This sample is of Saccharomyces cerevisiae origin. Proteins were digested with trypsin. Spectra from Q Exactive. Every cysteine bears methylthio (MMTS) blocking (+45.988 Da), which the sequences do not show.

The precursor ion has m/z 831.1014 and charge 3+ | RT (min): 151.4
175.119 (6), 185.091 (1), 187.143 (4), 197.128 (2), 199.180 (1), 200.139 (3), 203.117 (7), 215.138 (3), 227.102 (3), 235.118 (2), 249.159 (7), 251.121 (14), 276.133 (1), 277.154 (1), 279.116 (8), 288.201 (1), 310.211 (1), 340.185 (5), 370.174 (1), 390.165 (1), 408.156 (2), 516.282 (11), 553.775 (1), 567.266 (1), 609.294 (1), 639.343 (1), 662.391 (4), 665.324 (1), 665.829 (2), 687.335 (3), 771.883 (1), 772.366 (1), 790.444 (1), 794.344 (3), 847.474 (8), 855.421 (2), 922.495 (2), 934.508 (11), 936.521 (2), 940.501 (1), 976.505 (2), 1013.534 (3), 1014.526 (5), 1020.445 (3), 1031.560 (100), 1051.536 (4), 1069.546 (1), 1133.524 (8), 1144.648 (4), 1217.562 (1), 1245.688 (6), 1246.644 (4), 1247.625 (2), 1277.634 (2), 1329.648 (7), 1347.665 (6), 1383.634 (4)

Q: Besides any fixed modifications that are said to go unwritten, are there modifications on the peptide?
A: None to report.

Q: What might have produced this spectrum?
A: FMESGNKPELITIPSGQFNLLR, probability 0.99

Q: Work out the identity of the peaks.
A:
| m/z | ion |
|---|---|
| 175.119 | y1 |
| 185.091 | internal PS |
| 187.143 | internal IT-CO |
| 197.128 | internal IT-H2O |
| 215.138 | internal IT |
| 227.102 | internal PE |
| 251.121 | a2 |
| 276.133 | internal QF |
| 279.116 | b2 |
| 288.201 | y2 |
| 340.185 | internal PEL |
| 408.156 | b3 |
| 516.282 | y9^2 |
| 567.266 | b10^2 |
| 662.391 | y5 |
| 665.324 | b12-H2O^2 |
| 665.829 | b12-NH3^2 |
| 790.444 | y6 |
| 794.344 | b7 |
| 847.474 | y7 |
| 934.508 | y8 |
| 1013.534 | y9-H2O |
| 1014.526 | y9-NH3 |
| 1020.445 | b9 |
| 1031.560 | y9 |
| 1133.524 | b10 |
| 1144.648 | y10 |
| 1245.688 | y11 |
| 1329.648 | b12-H2O |
| 1347.665 | b12 |

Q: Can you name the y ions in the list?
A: y1, y2, y5, y6, y7, y8, y9, y10 and y11.